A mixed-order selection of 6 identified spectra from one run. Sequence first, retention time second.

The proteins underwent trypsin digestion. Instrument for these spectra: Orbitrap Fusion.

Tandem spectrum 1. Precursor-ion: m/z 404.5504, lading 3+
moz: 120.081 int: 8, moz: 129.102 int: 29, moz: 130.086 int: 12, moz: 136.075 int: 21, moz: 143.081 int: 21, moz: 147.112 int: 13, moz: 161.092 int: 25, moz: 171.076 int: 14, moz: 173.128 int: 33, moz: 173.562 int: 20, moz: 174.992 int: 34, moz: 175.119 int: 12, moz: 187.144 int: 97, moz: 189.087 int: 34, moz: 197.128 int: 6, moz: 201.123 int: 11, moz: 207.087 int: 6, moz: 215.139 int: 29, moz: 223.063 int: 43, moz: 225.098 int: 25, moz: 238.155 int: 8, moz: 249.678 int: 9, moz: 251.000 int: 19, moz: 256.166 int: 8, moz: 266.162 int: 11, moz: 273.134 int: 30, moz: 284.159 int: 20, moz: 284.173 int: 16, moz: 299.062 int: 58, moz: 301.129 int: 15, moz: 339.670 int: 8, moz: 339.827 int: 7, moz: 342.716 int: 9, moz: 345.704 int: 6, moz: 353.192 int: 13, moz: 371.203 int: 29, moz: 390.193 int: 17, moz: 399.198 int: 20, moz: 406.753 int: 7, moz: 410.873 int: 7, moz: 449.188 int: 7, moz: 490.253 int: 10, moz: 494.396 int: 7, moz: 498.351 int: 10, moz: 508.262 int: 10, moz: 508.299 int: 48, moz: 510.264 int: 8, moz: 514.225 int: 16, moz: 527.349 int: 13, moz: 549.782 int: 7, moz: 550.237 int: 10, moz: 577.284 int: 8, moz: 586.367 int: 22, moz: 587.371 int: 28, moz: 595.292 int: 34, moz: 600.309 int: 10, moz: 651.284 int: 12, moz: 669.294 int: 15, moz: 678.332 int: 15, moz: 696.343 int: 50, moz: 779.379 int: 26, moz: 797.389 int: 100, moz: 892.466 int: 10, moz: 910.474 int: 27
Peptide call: ISTLTTSHSHK
Match probability: 99%
Annotated peaks: 797.389 is y7, 696.343 is y6, 595.292 is y5, 173.128 is a2, 129.102 is y1-H2O, 371.203 is y3, 910.474 is y8, 779.379 is y7-H2O, 284.159 is b3-H2O, 399.198 is y7++, 390.193 is y7-H2O++, 284.173 is y2, 678.332 is y6-H2O, 147.112 is y1, 353.192 is y3-H2O, 130.086 is y1-NH3, 266.162 is y2-H2O, 201.123 is b2, 490.253 is y4-H2O, 508.262 is y4, 892.466 is y8-H2O, 339.670 is y6-H2O++, 577.284 is y5-H2O, 449.188 is internal-SHSH, 549.782 is y10++
Elution time: 22.2 minutes

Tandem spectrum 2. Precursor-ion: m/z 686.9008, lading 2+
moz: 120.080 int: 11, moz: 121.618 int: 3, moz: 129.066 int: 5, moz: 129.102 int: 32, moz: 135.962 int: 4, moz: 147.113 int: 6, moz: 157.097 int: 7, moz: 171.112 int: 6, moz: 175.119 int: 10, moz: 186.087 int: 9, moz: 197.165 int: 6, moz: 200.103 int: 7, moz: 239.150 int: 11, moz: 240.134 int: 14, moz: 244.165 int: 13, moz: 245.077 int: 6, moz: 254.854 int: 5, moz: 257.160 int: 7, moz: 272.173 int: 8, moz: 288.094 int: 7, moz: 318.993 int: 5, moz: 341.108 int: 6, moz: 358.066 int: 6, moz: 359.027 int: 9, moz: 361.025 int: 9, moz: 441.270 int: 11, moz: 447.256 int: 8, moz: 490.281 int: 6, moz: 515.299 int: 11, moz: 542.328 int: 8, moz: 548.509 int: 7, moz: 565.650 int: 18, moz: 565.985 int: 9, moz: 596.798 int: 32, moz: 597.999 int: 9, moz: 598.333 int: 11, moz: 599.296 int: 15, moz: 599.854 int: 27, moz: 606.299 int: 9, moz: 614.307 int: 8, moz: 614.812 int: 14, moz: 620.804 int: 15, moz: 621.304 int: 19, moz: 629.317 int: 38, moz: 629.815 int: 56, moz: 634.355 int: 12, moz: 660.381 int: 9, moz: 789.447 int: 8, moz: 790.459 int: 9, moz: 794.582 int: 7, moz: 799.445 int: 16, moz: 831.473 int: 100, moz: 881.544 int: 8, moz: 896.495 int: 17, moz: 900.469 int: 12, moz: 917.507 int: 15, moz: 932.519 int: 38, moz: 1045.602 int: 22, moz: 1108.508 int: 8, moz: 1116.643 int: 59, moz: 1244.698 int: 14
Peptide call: KQALTPTTPLFR
Match probability: 99%
Annotated peaks: 831.473 is y7, 1116.643 is y10, 932.519 is y8, 1045.602 is y9, 1244.698 is y11, 240.134 is b2-NH3, 515.299 is y4-NH3, 120.080 is imm F, 239.150 is b2-H2O, 175.119 is y1, 542.328 is b5, 257.160 is b2
Elution time: 32.1 minutes

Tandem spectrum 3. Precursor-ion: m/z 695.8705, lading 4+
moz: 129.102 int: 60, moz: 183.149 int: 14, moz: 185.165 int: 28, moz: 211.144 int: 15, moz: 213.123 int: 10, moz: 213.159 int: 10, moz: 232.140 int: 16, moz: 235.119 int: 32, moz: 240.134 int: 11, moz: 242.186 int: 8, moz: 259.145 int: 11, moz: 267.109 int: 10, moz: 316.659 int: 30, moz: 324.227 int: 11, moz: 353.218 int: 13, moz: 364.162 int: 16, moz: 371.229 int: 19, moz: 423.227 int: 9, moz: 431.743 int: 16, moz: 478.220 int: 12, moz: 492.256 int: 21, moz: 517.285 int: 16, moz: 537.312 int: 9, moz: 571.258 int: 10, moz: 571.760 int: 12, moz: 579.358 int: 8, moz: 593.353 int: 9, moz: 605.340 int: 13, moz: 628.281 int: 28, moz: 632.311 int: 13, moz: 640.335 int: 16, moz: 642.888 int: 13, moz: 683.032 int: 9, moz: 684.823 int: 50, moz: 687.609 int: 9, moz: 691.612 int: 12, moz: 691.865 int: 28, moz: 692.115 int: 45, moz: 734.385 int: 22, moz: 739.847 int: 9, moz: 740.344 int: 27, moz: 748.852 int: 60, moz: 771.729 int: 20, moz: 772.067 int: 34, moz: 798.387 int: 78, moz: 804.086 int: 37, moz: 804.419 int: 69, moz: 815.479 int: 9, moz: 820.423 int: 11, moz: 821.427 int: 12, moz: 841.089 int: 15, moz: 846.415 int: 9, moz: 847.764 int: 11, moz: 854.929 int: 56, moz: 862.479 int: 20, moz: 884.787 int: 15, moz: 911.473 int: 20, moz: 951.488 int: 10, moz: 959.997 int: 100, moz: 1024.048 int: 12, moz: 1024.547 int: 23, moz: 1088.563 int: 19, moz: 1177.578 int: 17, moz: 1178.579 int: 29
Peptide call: KLEPHEKPLLVQLNWHADDREGR
Match probability: 99%
Annotated peaks: 959.997 is y16++, 798.387 is y13++, 804.419 is y20+++ 13C, 748.852 is y12++, 854.929 is y14++, 684.823 is y11++, 692.115 is precursor-NH3++++ 13C2, 804.086 is y20+++, 772.067 is y19+++ 13C, 235.119 is internal-PH, 316.659 is y5++, 185.165 is internal-LV-CO, 628.281 is y10++, 691.865 is precursor-NH3++++ 13C, 740.344 is y12-NH3++, 1024.547 is y17++ 13C, 734.385 is b6, 492.256 is internal-PHEK, 771.729 is y19+++, 862.479 is b7, 911.473 is y15++, 1088.563 is y18++, 371.229 is b3, 364.162 is internal-EPH, 431.743 is b7++, 640.335 is y16+++, 232.140 is y2, 517.285 is y4, 884.787 is y22+++, 211.144 is internal-PL, 183.149 is internal-PL-CO, 642.888 is b11++, 605.340 is b5, 353.218 is b3-H2O, 632.311 is y5, 478.220 is y8++, 691.612 is precursor-NH3++++, 1024.048 is y17++, 571.760 is y9++ 13C, 324.227 is internal-PLL, 259.145 is y4++, 267.109 is internal-HE, 951.488 is y16-NH3++, 213.159 is internal-LV, 571.258 is y9++, 423.227 is b7-NH3++, 593.353 is b10++, 739.847 is y12-H2O++, 846.415 is y14-NH3++, 683.032 is y17+++, 242.186 is b2
Elution time: 30.8 minutes

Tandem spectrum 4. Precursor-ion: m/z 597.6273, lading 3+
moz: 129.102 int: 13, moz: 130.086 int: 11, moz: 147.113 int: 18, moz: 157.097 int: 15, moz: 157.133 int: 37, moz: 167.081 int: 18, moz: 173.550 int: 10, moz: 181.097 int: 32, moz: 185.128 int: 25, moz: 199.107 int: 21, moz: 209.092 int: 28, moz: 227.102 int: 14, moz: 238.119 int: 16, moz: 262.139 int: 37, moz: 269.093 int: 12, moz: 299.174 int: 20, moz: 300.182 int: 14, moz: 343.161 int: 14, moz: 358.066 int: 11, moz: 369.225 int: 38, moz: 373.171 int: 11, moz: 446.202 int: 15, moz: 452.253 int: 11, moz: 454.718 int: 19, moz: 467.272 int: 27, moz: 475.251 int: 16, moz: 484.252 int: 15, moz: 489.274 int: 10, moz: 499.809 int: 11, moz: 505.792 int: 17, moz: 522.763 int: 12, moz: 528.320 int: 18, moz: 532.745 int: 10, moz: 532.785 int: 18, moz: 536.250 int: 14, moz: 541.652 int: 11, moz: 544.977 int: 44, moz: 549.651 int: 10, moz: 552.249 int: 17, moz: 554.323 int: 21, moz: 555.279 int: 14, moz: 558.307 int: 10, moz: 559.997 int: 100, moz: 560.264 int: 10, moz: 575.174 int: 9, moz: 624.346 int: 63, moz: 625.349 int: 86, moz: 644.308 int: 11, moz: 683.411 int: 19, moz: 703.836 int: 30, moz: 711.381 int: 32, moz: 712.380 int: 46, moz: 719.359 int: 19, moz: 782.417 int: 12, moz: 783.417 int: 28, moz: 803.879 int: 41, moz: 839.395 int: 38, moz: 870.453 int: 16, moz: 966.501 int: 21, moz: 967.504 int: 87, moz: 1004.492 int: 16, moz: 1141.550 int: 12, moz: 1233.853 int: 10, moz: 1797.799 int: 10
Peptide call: LAAEHQHGEVTNLEDK
Match probability: 99%
Annotated peaks: 803.879 is y14++, 839.395 is y15++, 262.139 is y2, 157.133 is a2, 703.836 is y12++, 185.128 is b2, 719.359 is y6, 147.113 is y1, 1004.492 is y9, 536.250 is y14+++, 129.102 is y1-H2O, 1141.550 is y10, 130.086 is y1-NH3, 373.171 is y3-H2O, 644.308 is b12++
Elution time: 25.2 minutes

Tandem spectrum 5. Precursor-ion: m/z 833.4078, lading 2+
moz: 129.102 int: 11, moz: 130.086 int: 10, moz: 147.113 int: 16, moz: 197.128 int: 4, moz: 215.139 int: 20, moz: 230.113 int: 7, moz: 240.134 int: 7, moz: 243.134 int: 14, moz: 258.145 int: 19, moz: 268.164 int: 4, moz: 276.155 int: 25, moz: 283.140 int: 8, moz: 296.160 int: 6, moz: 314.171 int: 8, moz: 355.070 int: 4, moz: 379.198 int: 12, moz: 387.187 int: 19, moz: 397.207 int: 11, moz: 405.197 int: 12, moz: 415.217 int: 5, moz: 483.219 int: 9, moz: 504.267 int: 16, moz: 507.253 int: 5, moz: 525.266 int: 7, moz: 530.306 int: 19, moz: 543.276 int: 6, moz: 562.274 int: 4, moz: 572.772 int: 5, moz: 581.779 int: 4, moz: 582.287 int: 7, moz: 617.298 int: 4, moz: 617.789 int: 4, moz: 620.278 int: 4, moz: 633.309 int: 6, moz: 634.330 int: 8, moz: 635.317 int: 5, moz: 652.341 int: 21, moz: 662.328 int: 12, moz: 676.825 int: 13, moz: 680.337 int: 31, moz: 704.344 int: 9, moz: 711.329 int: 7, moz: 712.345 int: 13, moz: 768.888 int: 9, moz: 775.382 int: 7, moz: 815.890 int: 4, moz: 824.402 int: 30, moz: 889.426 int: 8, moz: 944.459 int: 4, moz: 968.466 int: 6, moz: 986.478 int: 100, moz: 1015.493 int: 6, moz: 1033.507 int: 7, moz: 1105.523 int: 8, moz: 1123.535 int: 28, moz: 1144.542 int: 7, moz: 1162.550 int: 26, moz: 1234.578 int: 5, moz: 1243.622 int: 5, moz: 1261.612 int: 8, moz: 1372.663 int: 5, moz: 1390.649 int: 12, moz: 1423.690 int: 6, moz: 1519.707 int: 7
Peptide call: ELATQHPNAAEVEEK
Match probability: 99%
Annotated peaks: 986.478 is y9, 680.337 is b6, 824.402 is precursor-H2O++, 1123.535 is y10, 1162.550 is b11, 276.155 is y2, 652.341 is a6, 215.139 is a2, 387.187 is y3-H2O, 258.145 is y2-H2O, 504.267 is y4, 147.113 is y1, 243.134 is b2, 712.345 is y13++, 676.825 is y12++, 1390.649 is b13, 662.328 is b6-H2O, 405.197 is y3, 397.207 is b4-H2O, 129.102 is y1-H2O, 130.086 is y1-NH3, 768.888 is y14++, 704.344 is y6, 483.219 is internal-PNAAE, 1261.612 is b12, 889.426 is y8, 314.171 is b3, 1105.523 is y10-H2O, 283.140 is internal-PNA, 1144.542 is b11-H2O, 1033.507 is b10, 775.382 is y7, 525.266 is b5-H2O, 1519.707 is b14, 230.113 is internal-TQ, 582.287 is internal-PNAAEV, 296.160 is b3-H2O, 968.466 is y9-H2O, 543.276 is b5, 633.309 is y5, 1423.690 is y13, 1015.493 is b10-H2O, 1372.663 is b13-H2O, 572.772 is b11-H2O++, 415.217 is b4, 1234.578 is y11-NH3, 617.298 is y11-H2O++, 562.274 is y10++, 581.779 is b11++, 617.789 is y11-NH3++, 944.459 is b9-H2O
Elution time: 26.3 minutes

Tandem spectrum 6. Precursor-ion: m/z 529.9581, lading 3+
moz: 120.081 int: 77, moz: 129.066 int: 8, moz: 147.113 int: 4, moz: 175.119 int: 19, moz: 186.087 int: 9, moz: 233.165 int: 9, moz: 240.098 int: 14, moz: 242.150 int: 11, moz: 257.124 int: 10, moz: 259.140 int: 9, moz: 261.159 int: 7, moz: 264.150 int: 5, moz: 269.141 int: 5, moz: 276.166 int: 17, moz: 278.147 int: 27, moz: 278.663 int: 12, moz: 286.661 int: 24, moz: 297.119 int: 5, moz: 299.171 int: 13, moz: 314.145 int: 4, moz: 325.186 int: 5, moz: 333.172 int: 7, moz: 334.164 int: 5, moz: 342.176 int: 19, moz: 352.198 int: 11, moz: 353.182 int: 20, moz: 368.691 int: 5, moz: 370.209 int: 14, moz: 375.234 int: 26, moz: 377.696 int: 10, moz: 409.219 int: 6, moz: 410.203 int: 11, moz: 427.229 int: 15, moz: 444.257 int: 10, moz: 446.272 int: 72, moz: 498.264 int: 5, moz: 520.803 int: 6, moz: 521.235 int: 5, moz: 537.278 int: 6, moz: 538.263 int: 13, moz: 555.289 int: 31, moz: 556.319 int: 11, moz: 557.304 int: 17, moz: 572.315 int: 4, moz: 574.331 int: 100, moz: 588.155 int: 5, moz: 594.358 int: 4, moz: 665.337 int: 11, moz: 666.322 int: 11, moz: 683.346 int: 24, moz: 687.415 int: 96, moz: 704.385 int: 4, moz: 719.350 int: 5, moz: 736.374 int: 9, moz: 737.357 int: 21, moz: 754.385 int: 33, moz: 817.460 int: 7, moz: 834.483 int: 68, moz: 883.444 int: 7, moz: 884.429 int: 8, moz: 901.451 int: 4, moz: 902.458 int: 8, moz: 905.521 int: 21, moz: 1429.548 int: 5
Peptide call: QQLGQQAFLQAVTR
Match probability: 99%
Annotated peaks: 574.331 is y5, 687.415 is y6, 120.081 is imm F, 446.272 is y4, 834.483 is y7, 754.385 is b7, 555.289 is b5, 375.234 is y3, 683.346 is b6, 905.521 is y8, 737.357 is b7-NH3, 353.182 is b3-NH3, 175.119 is y1, 276.166 is y2, 557.304 is y5-NH3, 427.229 is b4, 370.209 is b3, 240.098 is b2-NH3, 299.171 is internal-QLG, 538.263 is b5-NH3, 278.663 is y5-H2O++, 665.337 is b6-H2O, 666.322 is b6-NH3, 410.203 is b4-NH3, 242.150 is internal-QL, 352.198 is b3-H2O, 556.319 is y5-H2O, 257.124 is b2, 444.257 is y8-H2O++, 186.087 is internal-GQ, 736.374 is b7-H2O, 233.165 is internal-FL-CO, 259.140 is y2-NH3, 884.429 is b8-NH3, 817.460 is y7-NH3, 261.159 is internal-FL, 883.444 is b8-H2O, 537.278 is b5-H2O, 409.219 is b4-H2O, 901.451 is b8, 314.145 is internal-GQQ, 572.315 is y10-H2O++
Elution time: 37.3 minutes